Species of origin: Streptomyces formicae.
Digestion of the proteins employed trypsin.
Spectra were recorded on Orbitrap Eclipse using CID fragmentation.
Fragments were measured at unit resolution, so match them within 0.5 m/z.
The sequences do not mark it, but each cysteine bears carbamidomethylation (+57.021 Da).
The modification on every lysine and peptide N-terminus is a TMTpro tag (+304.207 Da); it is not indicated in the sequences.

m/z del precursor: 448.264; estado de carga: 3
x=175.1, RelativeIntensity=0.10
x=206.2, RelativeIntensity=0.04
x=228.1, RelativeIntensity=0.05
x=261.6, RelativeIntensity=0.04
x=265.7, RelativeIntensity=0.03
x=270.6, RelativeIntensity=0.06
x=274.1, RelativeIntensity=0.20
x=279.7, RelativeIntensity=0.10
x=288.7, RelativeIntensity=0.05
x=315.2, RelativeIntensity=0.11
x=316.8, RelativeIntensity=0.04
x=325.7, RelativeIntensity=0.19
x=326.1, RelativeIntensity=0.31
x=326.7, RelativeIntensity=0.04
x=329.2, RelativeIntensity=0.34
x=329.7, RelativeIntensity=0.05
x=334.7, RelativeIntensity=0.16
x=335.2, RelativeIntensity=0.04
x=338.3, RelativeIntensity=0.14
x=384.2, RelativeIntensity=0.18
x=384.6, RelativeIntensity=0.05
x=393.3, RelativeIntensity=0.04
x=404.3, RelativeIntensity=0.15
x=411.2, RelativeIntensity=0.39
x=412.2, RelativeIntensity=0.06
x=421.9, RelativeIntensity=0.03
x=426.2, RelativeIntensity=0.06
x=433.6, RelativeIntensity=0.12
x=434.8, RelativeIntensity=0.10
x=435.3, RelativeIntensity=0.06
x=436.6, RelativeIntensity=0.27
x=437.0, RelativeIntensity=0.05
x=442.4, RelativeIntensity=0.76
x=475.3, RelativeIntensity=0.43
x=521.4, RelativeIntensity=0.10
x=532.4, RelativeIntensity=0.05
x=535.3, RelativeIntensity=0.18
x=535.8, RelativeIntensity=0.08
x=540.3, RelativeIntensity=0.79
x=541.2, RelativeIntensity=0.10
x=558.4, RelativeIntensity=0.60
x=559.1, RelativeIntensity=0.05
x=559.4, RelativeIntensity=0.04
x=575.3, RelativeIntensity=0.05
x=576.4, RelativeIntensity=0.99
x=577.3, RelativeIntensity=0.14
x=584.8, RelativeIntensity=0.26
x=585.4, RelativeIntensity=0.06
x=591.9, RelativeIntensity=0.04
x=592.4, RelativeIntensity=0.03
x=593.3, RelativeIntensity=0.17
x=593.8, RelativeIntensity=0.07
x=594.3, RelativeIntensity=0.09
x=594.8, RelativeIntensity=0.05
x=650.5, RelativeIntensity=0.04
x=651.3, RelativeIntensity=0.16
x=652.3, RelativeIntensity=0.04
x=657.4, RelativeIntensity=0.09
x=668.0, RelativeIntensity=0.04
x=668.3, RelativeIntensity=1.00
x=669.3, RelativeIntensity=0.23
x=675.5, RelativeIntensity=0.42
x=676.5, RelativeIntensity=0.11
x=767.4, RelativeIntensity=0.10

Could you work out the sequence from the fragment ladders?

The neutral mass calculated from the precursor m/z 448.264 and charge 3+ is 1341.770 Da.

y series, read from the C-terminus, beginning at water plus a proton (19.018):
y1 175.1: +156.1 = R
y2 274.1: +99.0 = V
y3 411.2: +137.1 = H
y4 540.3: +129.1 = E
y5 668.3: +128.0 = Q
y6 767.4: +99.1 = V
From the final y ion to the whole peptide (MH+): 575.4 = a gap consistent with D + R, after taking off the terminal +304.21

From a start of one proton (1.007), the b ions read from the N-terminal end:
b1 404.3: +403.3 = V with the terminal +304.21
b2 475.3: +71.0 = A
b3 576.4: +101.1 = T
b4 675.5: +99.1 = V

The peptide assignment is VATVQEHVR, for which the calculated mass is 1341.769 Da.

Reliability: high
Peak labels: y1 175.1, y2 274.1, y3 411.2, y3²⁺ 206.2, y4 540.3, y4²⁺ 270.6, y5 668.3, y5²⁺ 334.7, y6 767.4, y6²⁺ 384.2, b1 404.3, b2 475.3, b3 576.4, b4 675.5, b4²⁺ 338.3, b7²⁺ 535.3, b8²⁺ 584.8, y5-NH3 651.3, y5-H2O²⁺ 325.7, b3-H2O 558.4, b4-H2O 657.4, b4-H2O²⁺ 329.2, p-H2O³⁺ 442.4, y3+i 412.2, y4+i 541.2, b3+i 577.3, y5-NH3+i 652.3, y5+i 669.3, b4+i 676.5